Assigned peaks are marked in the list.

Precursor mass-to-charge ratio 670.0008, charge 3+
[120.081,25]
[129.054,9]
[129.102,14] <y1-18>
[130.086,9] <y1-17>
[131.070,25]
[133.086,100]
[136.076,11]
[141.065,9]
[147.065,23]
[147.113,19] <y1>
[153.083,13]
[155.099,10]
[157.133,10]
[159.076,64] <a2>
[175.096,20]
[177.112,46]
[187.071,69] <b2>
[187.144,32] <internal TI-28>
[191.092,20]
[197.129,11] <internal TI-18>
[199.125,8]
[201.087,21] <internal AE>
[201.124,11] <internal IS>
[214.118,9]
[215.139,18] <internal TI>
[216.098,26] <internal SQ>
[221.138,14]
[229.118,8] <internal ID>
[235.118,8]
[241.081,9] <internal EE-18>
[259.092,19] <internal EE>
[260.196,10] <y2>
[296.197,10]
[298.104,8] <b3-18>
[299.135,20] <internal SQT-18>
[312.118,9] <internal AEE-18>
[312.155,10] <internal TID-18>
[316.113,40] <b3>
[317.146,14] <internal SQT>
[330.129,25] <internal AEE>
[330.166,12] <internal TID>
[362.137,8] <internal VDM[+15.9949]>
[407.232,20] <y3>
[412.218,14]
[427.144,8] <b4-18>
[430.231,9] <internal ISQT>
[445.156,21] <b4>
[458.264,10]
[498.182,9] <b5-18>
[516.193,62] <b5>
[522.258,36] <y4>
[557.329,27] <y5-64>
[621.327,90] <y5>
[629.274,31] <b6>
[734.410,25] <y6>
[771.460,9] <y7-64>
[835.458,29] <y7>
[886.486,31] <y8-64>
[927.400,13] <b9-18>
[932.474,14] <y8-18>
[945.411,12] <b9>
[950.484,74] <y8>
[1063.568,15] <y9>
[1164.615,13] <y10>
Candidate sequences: {"DAEEAISQTIDTIVDM[+15.9949]IK": "almost certain"}
PTMs: oxidation on M16; Mass error: +4.4 ppm; Order taken from the database: D1-A2, S7-Q8

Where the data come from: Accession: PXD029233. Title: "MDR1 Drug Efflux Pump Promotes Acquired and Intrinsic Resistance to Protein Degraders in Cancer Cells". Organism: Homo sapiens. The sample: strain: SUM159; material: cancer cells; resistance: MZ1-resistant; extract: total proteome. The digesting enzyme was trypsin. The spectra were recorded with HCD fragmentation.